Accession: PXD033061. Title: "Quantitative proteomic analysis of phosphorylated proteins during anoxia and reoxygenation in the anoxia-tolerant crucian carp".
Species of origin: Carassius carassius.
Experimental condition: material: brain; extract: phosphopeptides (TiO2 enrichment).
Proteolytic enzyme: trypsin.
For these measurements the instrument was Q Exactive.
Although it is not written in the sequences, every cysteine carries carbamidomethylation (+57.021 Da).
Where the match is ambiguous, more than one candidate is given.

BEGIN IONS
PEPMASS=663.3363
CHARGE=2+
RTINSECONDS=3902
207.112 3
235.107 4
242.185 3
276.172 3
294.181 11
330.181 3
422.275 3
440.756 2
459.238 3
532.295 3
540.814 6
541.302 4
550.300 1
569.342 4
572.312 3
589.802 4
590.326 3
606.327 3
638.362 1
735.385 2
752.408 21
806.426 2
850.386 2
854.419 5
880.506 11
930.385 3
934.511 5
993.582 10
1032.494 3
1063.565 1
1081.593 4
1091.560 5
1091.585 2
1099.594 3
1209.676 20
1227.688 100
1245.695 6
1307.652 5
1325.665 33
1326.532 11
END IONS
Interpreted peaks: 1325.665 -> prec | 752.408 -> y6-H3PO4 | 880.506 -> y7-H3PO4 | 294.181 -> y2 | 993.582 -> y8-H3PO4 | 540.814 -> y9-H3PO4^2 | 934.511 -> b8-H3PO4 | 1091.560 -> y8 | 235.107 -> b2 | 1081.593 -> b9-H3PO4 | 569.342 -> y4 | 589.802 -> y9^2 | 207.112 -> a2 | 276.172 -> y2-H2O | 1032.494 -> b8 | 572.312 -> b5-H2O | 330.181 -> b3-H2O | 590.326 -> b5 | 422.275 -> y3 | 850.386 -> y6 | 440.756 -> y7-H3PO4^2 | 806.426 -> b7-H3PO4 | 638.362 -> y5-H3PO4
Interpretation: FSLKNS(+79.97)FKFK
Estimated confidence: very strong
Alternative assignments: none found
Elemental formula: C61H93N14O17P
Theoretical neutral mass: 1324.6581 Da
Precursor error: -0.0 ppm
Cleavages seen: 7 of 9
Neutral mass: 1324.658 Da
Residues whose order the peaks leave open: L3-K4, F9-K10